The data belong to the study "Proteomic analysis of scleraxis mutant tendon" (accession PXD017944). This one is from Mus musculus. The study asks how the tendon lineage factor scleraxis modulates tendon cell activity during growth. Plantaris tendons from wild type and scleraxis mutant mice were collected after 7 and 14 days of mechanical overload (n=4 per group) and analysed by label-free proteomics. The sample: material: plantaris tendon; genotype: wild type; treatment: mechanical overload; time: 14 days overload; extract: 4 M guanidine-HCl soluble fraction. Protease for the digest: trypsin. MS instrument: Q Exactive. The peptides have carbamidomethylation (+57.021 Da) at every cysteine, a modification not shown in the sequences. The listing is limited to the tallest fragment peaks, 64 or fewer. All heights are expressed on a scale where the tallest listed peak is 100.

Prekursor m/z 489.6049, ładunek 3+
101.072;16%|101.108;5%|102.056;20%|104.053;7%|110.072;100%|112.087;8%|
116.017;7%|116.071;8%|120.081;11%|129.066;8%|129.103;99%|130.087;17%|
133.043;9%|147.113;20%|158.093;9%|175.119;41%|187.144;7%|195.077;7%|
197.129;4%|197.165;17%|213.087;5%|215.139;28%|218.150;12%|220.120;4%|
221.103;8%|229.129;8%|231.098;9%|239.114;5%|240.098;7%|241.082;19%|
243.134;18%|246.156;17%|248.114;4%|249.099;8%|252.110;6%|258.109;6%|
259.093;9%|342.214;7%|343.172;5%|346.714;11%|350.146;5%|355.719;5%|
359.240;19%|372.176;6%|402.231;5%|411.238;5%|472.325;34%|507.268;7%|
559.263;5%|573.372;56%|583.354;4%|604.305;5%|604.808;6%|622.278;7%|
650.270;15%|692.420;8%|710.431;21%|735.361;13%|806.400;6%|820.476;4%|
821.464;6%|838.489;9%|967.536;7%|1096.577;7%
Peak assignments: {"110.072": "imm(H)", "573.372": "y5", "175.119": "y1", "472.325": "y4", "215.139": "TL internal", "710.431": "y6", "102.056": "imm(E)", "359.240": "y3", "241.082": "EE-18 internal", "243.134": "LE internal", "246.156": "y2", "101.072": "imm(Q)", "346.714": "y6-18^2", "231.098": "EE-28 internal", "158.093": "y1-17", "259.093": "EE internal", "838.489": "y7", "229.129": "y2-17", "692.420": "y6-18", "221.103": "HT-18 internal", "112.087": "imm(R-17)", "1096.577": "y9", "967.536": "y8", "342.214": "y3-17", "187.144": "TL-28 internal", "240.098": "EQ-18 internal", "258.109": "EQ internal", "821.464": "y7-17", "372.176": "LEE internal", "604.808": "y10-18^2 13C", "101.108": "a1", "411.238": "y7-17^2", "239.114": "HT internal", "604.305": "y10-18^2", "355.719": "y6^2", "820.476": "y7-18", "197.129": "TL-18 internal"}
Best candidate: KLEEEQHTLLAR [confident]
Mods: none | Elemental formula: C63H107N19O21 | Theoretical neutral mass: 1465.7889 Da | Precursor error: +2.7 ppm | Share of listed intensity explained: 64% | Protein's organism: Mus musculus